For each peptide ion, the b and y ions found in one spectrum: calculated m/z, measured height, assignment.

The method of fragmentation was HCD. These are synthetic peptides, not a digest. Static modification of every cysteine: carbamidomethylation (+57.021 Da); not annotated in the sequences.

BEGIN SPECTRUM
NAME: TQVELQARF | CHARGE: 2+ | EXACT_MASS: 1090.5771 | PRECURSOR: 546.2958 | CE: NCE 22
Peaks
862.478; 999 <y(7)>
230.114; 723 <b(2)>
763.410; 460 <y(6)>
329.182; 198 <b(3)>
634.367; 187 <y(5)>
463.756; 165 <b(8)²⁺>
521.283; 140 <y(4)>
166.086; 139 <y(1)>
458.225; 95 <b(4)>
393.224; 80 <y(3)>
495.772; 38 <y(8)²⁺>
322.187; 37 <y(2)>
571.309; 37 <b(5)>
926.505; 23 <b(8)>
770.404; 22 <b(7)>
431.743; 17 <y(7)²⁺>
END SPECTRUM

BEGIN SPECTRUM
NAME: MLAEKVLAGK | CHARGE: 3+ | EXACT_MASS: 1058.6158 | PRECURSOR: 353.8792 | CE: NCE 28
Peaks
147.113; 999 <y(1)>
388.255; 817 <y(4)>
275.171; 677 <y(3)>
408.253; 521 <y(8)²⁺>
487.324; 425 <y(5)>
615.419; 371 <y(6)>
245.132; 309 <b(2)>
204.134; 306 <y(2)>
464.795; 258 <y(9)²⁺>
744.461; 250 <y(7)>
815.499; 205 <y(8)>
244.166; 112 <y(5)²⁺>
308.213; 96 <y(6)²⁺>
END SPECTRUM

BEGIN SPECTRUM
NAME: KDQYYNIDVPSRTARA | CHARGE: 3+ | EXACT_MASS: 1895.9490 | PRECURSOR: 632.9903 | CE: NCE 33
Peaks
429.251; 999 <y(8)²⁺>
884.934; 225 <y(15)²⁺>
681.860; 161 <y(12)²⁺>
827.421; 155 <y(14)²⁺>
763.392; 141 <y(13)²⁺>
600.328; 91 <y(11)²⁺>
244.129; 62 <b(2)>
1040.468; 56 <b(8)>
379.717; 49 <y(7)²⁺>
486.765; 39 <y(9)²⁺>
543.307; 29 <y(10)²⁺>
372.188; 25 <b(3)>
857.495; 19 <y(8)>
535.251; 17 <b(4)>
698.314; 13 <b(5)>
418.241; 11 <y(4)>
758.427; 11 <y(7)>
812.357; 10 <b(6)>
925.441; 6 <b(7)>
317.193; 5 <y(3)>
972.522; 4 <y(9)>
406.682; 3 <b(6)²⁺>
246.156; 3 <y(2)>
1139.537; 2 <b(9)>
331.191; 2 <y(6)²⁺>
463.224; 1 <b(7)²⁺>
287.675; 1 <y(5)²⁺>
1199.649; 1 <y(11)>
826.407; 1 <b(14)²⁺>
661.374; 1 <y(6)>
349.661; 1 <b(5)²⁺>
END SPECTRUM

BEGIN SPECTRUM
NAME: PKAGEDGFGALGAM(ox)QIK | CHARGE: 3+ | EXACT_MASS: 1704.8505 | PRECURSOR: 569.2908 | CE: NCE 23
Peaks
663.349; 999 <y(6)>
388.720; 359 <y(7)²⁺>
465.719; 279 <b(10)²⁺>
522.261; 251 <b(11)²⁺>
930.432; 242 <b(10)>
776.433; 229 <y(7)>
606.328; 162 <y(5)>
147.113; 115 <y(1)>
535.291; 101 <y(4)>
332.178; 99 <y(6)²⁺>
655.305; 81 <b(7)>
904.492; 77 <y(9)>
780.380; 77 <b(16)²⁺>
550.772; 70 <b(12)²⁺>
401.690; 70 <b(8)²⁺>
802.373; 68 <b(8)>
859.394; 67 <b(9)>
226.155; 56 <b(2)>
804.906; 53 <y(16)²⁺>
430.201; 52 <b(9)²⁺>
740.859; 52 <y(15)²⁺>
483.256; 50 <b(5)>
723.838; 48 <b(15)²⁺>
424.239; 48 <y(8)²⁺>
586.291; 46 <b(13)²⁺>
598.283; 43 <b(6)>
847.471; 36 <y(8)>
260.197; 34 <y(2)>
1043.516; 32 <b(11)>
612.308; 28 <y(12)²⁺>
452.750; 28 <y(9)²⁺>
388.255; 21 <y(3)>
303.668; 16 <y(5)²⁺>
299.645; 13 <b(6)²⁺>
END SPECTRUM

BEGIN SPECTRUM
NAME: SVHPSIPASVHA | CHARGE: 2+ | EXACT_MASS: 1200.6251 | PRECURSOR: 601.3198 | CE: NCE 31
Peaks
878.473; 999 <y(9)>
324.167; 787 <b(3)>
581.304; 413 <y(6)>
227.114; 400 <y(2)>
508.270; 373 <y(10)²⁺>
975.526; 175 <b(10)>
789.425; 141 <b(8)>
621.336; 137 <b(6)>
556.796; 106 <b(11)²⁺>
781.420; 76 <y(8)>
876.457; 60 <b(9)>
439.740; 57 <y(9)²⁺>
694.388; 40 <y(7)>
326.182; 39 <y(3)>
413.214; 33 <y(4)>
187.108; 18 <b(2)>
421.219; 17 <b(4)>
END SPECTRUM

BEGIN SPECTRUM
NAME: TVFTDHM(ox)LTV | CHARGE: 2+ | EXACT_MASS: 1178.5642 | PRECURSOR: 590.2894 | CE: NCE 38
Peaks
201.123; 999 <b(2)>
219.134; 314 <y(2)>
110.071; 313 <immonium H>
118.086; 235 <y(1)>
701.325; 144 <b(6)>
979.455; 123 <y(8)>
848.361; 119 <b(7)>
616.312; 108 <y(5)>
961.445; 87 <b(8)>
481.226; 76 <b(8)²⁺>
832.387; 47 <y(7)>
348.192; 40 <b(3)>
END SPECTRUM

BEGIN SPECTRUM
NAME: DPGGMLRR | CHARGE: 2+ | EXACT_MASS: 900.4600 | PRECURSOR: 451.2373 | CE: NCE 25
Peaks
393.724; 999 <y(7)²⁺>
175.119; 10 <y(1)>
345.197; 6 <y(6)²⁺>
727.356; 4 <b(7)>
689.388; 4 <y(6)>
213.087; 2 <b(2)>
632.366; 1 <y(5)>
575.345; 1 <y(4)>
444.304; 1 <y(3)>
270.108; 1 <b(3)>
331.220; 1 <y(2)>
316.687; 1 <y(5)²⁺>
END SPECTRUM

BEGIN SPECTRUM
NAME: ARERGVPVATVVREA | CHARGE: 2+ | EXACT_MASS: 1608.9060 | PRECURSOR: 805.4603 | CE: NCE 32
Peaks
769.942; 999 <y(14)²⁺>
760.936; 981 <b(14)²⁺>
696.415; 690 <b(13)²⁺>
1097.631; 272 <y(11)>
941.541; 257 <y(9)>
513.289; 206 <b(4)>
357.188; 172 <b(3)>
228.146; 157 <b(2)>
669.379; 146 <b(6)>
627.370; 123 <y(12)²⁺>
END SPECTRUM

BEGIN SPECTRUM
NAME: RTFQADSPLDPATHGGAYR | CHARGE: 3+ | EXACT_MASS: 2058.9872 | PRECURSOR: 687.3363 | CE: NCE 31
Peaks
465.233; 999 <y(9)²⁺>
1131.543; 565 <b(10)>
523.262; 303 <y(5)>
929.459; 273 <y(9)>
806.379; 258 <b(7)>
761.369; 213 <y(7)>
719.347; 199 <b(6)>
660.321; 177 <y(6)>
330.664; 150 <y(6)²⁺>
381.188; 145 <y(7)²⁺>
466.241; 132 <y(4)>
1044.486; 86 <y(10)>
1016.516; 83 <b(9)>
832.406; 77 <y(8)>
416.707; 63 <y(8)²⁺>
175.119; 62 <y(1)>
522.747; 57 <y(10)²⁺>
627.815; 56 <y(12)²⁺>
671.331; 47 <y(13)²⁺>
533.283; 45 <b(4)>
403.693; 41 <b(7)²⁺>
604.320; 40 <b(5)>
614.801; 29 <b(11)²⁺>
1299.633; 29 <b(12)>
1400.680; 26 <b(13)>
566.275; 22 <b(10)²⁺>
360.177; 15 <b(6)²⁺>
END SPECTRUM

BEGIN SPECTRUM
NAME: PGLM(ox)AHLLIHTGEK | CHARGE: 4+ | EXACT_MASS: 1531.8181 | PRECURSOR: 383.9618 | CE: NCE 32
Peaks
434.225; 999 <y(4)>
147.113; 618 <y(1)>
368.694; 589 <b(7)²⁺>
571.283; 559 <y(5)>
333.177; 541 <y(3)>
312.152; 541 <b(6)²⁺>
623.297; 505 <b(6)>
155.081; 431 <b(2)>
684.367; 327 <y(6)>
524.301; 318 <y(9)²⁺>
797.452; 304 <y(7)>
425.236; 291 <b(8)²⁺>
286.145; 257 <y(5)²⁺>
268.166; 252 <b(3)>
910.536; 237 <y(8)>
736.381; 195 <b(7)>
415.201; 150 <b(4)>
633.337; 146 <y(11)²⁺>
276.155; 141 <y(2)>
849.465; 120 <b(8)>
342.687; 110 <y(6)²⁺>
486.238; 100 <b(5)>
559.819; 93 <y(10)²⁺>
399.229; 85 <y(7)²⁺>
455.771; 78 <y(8)²⁺>
349.870; 62 <y(9)³⁺>
367.208; 53 <b(10)³⁺>
460.255; 48 <y(12)³⁺>
373.549; 46 <y(10)³⁺>
481.778; 42 <b(9)²⁺>
962.549; 36 <b(9)>
1047.595; 24 <y(9)>
422.561; 23 <y(11)³⁺>
419.897; 19 <b(12)³⁺>
217.616; 15 <y(4)²⁺>
END SPECTRUM

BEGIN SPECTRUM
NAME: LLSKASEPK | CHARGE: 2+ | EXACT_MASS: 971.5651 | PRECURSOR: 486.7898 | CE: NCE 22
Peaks
244.166; 999 <y(2)>
746.404; 904 <y(7)>
729.414; 745 <b(7)>
373.706; 517 <y(7)²⁺>
227.175; 376 <b(2)>
430.248; 280 <y(8)²⁺>
531.277; 191 <y(5)>
659.372; 88 <y(6)>
147.113; 78 <y(1)>
314.207; 65 <b(3)>
460.240; 64 <y(4)>
513.340; 45 <b(5)>
442.302; 28 <b(4)>
413.737; 28 <b(8)²⁺>
826.467; 26 <b(8)>
600.372; 18 <b(6)>
330.190; 11 <y(6)²⁺>
END SPECTRUM

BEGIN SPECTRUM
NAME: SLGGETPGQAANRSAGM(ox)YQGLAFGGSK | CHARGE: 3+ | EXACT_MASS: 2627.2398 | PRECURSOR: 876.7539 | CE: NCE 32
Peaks
1042.503; 999 <y(21)²⁺>
495.256; 373 <y(5)>
348.188; 367 <y(4)>
566.293; 295 <y(6)>
736.399; 277 <y(8)>
201.123; 252 <b(2)>
695.327; 230 <y(14)²⁺>
1214.569; 212 <y(25)²⁺>
901.436; 208 <y(18)²⁺>
1093.026; 190 <y(22)²⁺>
865.918; 136 <y(17)²⁺>
291.166; 102 <y(3)>
1027.521; 96 <y(10)>
965.465; 92 <y(19)²⁺>
258.145; 89 <b(3)>
147.113; 83 <y(1)>
545.257; 81 <b(6)>
234.145; 75 <y(2)>
864.457; 71 <y(9)>
315.166; 70 <b(4)>
444.209; 65 <b(5)>
1231.578; 63 <y(12)>
830.399; 62 <y(16)²⁺>
1157.548; 56 <y(23)²⁺>
679.377; 53 <y(7)>
1186.058; 49 <y(24)²⁺>
1169.548; 36 <b(24)²⁺>
END SPECTRUM

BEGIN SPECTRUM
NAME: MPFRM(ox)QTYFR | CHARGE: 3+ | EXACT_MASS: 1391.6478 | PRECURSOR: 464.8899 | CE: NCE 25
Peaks
631.311; 999 <y(9)²⁺>
582.785; 201 <y(8)²⁺>
509.250; 28 <y(7)²⁺>
485.251; 26 <y(3)>
586.298; 21 <y(4)>
229.101; 10 <b(2)>
322.187; 8 <y(2)>
175.119; 8 <y(1)>
454.710; 7 <b(7)²⁺>
376.169; 5 <b(3)>
714.357; 4 <y(5)>
404.186; 3 <b(6)²⁺>
861.392; 3 <y(6)>
340.156; 2 <b(5)²⁺>
266.639; 2 <b(4)²⁺>
243.129; 2 <y(3)²⁺>
807.364; 1 <b(6)>
532.270; 1 <b(4)>
679.305; 1 <b(5)>
293.653; 1 <y(4)²⁺>
431.200; 1 <y(6)²⁺>
908.412; 1 <b(7)>
END SPECTRUM